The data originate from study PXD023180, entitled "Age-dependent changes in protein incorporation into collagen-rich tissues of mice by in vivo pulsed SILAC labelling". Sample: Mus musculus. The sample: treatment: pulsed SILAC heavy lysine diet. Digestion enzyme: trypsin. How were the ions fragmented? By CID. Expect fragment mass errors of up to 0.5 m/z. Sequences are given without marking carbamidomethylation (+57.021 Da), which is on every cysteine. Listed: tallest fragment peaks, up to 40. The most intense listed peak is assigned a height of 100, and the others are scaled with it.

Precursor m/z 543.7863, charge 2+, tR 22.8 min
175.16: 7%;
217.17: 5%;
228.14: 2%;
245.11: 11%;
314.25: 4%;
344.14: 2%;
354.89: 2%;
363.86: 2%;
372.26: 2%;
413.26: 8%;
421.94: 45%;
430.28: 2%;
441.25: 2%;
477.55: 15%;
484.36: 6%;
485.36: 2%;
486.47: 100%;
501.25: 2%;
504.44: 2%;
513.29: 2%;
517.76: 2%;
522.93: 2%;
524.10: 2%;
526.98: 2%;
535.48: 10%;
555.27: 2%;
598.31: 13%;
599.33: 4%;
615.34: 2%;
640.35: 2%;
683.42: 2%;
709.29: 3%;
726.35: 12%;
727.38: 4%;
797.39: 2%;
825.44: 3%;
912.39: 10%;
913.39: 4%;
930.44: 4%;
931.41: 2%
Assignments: 175.16 [y1], 430.28 [y3], 421.94 [y7 2+], 486.47 [y8 2+], 245.11 [b2], 344.14 [b3], 912.39 [b8], 314.25 [y2-NH3], 413.26 [y3-NH3], 484.36 [y4-NH3], 598.31 [y5-NH3], 726.35 [y6-NH3], 825.44 [y7-NH3], 477.55 [y8-H2O 2+], 217.17 [a2], 485.36 [y4-NH3 isotope], 599.33 [y5-NH3 isotope], 727.38 [y6-NH3 isotope], 913.39 [b8 isotope]
Matches:
1) DEVQNAVRR, probability 99%
Modifications: none
Molecular formula: C43H75N17O16
Intensity explained: 83%
Backbone bonds with an ion: 5 of 8
Source protein: Collagen alpha-3(VI) chain (Col6a3, E9PWQ3)
Residues: 1290-1298
Taxon: Mus musculus
Observed mass: 1085.558 Da